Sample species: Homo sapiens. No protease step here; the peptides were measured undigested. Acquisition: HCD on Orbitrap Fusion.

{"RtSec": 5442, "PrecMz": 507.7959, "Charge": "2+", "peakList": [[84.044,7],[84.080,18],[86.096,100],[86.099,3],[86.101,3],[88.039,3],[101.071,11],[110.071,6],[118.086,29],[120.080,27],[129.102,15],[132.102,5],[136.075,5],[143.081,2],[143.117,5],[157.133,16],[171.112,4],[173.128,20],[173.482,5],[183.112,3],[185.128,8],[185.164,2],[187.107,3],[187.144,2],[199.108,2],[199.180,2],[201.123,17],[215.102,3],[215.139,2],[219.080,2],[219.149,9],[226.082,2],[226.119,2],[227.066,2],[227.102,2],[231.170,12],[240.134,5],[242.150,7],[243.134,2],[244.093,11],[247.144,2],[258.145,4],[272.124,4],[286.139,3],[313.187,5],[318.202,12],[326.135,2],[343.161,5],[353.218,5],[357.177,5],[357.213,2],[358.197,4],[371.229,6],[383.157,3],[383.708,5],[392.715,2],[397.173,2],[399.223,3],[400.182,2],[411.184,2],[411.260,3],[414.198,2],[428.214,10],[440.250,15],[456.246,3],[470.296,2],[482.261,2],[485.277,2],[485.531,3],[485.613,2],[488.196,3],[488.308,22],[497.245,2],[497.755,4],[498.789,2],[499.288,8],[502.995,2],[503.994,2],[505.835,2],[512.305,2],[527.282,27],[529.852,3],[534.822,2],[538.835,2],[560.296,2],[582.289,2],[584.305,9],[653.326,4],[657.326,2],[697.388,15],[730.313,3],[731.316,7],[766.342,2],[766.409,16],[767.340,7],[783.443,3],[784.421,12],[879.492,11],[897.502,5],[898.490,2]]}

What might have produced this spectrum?
ALQDVGISLV [0.99]

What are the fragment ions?
84.044 (imm(Q-NH3)), 86.096 (imm(L/I)), 88.039 (imm(D)), 101.071 (imm(Q)), 118.086 (y1+), 143.117 (int. GI-CO), 157.133 (a2+), 171.112 (int. GI), 173.128 (int. IS-CO), 183.112 (int. IS-H2O), 185.128 (b2+), 187.107 (int. DV-CO), 201.123 (int. IS), 215.102 (int. DV), 231.170 (y2+), 240.134 (int. GIS-H2O), 242.150 (int. LQ), 244.093 (int. QD), 258.145 (int. GIS), 272.124 (int. DVG), 313.187 (b3+), 318.202 (y3+), 343.161 (int. QDV), 357.177 (int. LQD), 357.213 (int. VGIS), 371.229 (int. GISL), 400.182 (int. QDVG), 411.184 (b4-NH3+), 428.214 (b4+), 456.246 (int. LQDV), 470.296 (y5-H2O+), 488.308 (y5+), 498.789 (precursor-H2O++), 499.288 (a5+), 527.282 (b5+), 584.305 (b6+), 697.388 (b7+), 766.409 (b8-H2O+), 784.421 (b8+), 879.492 (b9-H2O+), 897.502 (b9+)

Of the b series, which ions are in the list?
b2, b3, b4, b5, b6, b7, b8 and b9.